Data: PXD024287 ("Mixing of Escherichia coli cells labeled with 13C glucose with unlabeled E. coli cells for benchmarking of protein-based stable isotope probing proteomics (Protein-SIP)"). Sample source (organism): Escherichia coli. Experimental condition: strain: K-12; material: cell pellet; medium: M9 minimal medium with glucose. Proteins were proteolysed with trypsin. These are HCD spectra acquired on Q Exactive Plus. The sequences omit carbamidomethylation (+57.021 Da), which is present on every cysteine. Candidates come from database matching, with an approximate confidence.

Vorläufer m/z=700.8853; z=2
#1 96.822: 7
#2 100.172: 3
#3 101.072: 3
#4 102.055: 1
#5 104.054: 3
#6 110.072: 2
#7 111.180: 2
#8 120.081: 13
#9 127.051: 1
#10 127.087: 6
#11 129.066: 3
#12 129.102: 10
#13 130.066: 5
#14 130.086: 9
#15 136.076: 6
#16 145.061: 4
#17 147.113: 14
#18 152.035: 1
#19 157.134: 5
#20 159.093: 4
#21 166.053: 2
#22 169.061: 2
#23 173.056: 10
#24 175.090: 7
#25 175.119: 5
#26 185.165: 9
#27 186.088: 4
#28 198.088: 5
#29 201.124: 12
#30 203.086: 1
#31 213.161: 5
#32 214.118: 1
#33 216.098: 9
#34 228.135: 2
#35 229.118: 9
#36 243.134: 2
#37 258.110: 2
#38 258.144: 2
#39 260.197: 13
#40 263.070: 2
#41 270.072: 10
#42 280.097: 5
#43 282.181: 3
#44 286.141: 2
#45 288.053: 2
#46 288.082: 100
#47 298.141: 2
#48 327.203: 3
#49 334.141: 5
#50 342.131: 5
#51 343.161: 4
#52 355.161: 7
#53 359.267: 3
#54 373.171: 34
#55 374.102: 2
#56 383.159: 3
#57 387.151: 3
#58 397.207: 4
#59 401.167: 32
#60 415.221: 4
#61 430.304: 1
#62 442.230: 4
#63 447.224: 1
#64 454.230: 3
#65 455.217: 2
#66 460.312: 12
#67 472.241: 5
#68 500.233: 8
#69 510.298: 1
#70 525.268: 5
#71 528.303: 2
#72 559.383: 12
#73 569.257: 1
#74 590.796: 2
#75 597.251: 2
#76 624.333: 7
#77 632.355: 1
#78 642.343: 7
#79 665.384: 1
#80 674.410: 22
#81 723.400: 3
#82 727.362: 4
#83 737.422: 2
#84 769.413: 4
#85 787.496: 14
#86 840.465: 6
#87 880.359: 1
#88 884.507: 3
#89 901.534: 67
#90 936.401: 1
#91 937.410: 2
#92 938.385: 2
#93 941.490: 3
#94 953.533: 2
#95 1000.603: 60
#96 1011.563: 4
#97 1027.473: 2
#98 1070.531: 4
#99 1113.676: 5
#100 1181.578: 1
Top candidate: DGDIVNIDVTVIK (secure)
Modified residues: none
Theoretical neutral mass: 1399.7559 Da
Cleavages seen: 11 of 12
From protein: Methionine aminopeptidase (map, P0AE20)
Location: 90-102
Species: Escherichia coli
Ions assigned: 129.10 y1-18; 130.09 y1-17; 145.06 a2; 147.11 y1; 173.06 b2; 185.17 IV-28 internal; 201.12 VT internal; 213.16 IV internal; 214.12 VN internal; 228.14 NI internal; 229.12 DI internal; 260.20 y2; 270.07 b3-18; 286.14 GDI internal; 288.08 b3; 327.20 IVN internal; 343.16 NID internal; 359.27 y3; 373.17 a4; 383.16 b4-18; 401.17 b4; 415.22 DVTV internal; 442.23 DIVN internal; 460.31 y4; 472.24 a5; 500.23 b5; 559.38 y5; 597.25 b6-17; 674.41 y6; 727.36 b7; 787.50 y7; 884.51 y8-17; 901.53 y8; 1000.60 y9